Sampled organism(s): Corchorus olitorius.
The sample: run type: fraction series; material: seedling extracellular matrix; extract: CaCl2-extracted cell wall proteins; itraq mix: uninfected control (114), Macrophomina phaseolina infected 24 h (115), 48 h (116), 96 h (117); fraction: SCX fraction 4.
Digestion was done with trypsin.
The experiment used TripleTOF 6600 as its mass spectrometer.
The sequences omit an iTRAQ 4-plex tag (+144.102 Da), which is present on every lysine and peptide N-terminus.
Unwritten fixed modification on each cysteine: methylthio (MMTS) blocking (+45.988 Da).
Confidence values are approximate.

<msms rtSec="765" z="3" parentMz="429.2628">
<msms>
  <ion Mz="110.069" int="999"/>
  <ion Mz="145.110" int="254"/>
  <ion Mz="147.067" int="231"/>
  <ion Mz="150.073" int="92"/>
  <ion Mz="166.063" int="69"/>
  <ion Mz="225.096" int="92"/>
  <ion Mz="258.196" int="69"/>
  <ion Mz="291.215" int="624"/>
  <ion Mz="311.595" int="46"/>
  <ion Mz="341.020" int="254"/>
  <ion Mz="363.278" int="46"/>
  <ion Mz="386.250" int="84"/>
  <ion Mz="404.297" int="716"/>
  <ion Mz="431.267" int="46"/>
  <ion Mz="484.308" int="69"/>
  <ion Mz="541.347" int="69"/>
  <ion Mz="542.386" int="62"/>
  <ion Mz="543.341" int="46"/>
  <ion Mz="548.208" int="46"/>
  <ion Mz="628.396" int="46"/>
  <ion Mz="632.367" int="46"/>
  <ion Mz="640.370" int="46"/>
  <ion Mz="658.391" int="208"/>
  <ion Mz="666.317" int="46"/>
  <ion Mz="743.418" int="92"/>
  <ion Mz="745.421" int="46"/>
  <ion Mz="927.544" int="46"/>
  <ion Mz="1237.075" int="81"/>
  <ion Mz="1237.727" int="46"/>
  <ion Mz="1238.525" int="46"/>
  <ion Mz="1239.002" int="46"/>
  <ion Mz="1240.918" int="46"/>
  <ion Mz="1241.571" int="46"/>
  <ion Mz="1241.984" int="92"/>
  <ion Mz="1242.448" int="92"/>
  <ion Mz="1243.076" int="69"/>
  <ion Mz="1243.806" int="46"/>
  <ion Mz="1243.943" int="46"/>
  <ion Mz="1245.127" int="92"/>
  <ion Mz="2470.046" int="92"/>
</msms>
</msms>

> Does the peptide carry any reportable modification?
No.

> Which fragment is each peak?
immonium H 110.069
y2 404.297
y1 291.215
cleaved tag 145.110
b5 658.391
y5 743.418
b1 258.196
y4 628.396
b5-H2O 640.370
b6 745.421
y7 927.544

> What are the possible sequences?
ITALDSHLK - secure

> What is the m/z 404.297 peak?
m/z 404.297 is assigned as y2, that is, the last 2 residues (LK), charge 1+.

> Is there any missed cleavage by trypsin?
Missed cleavages: none.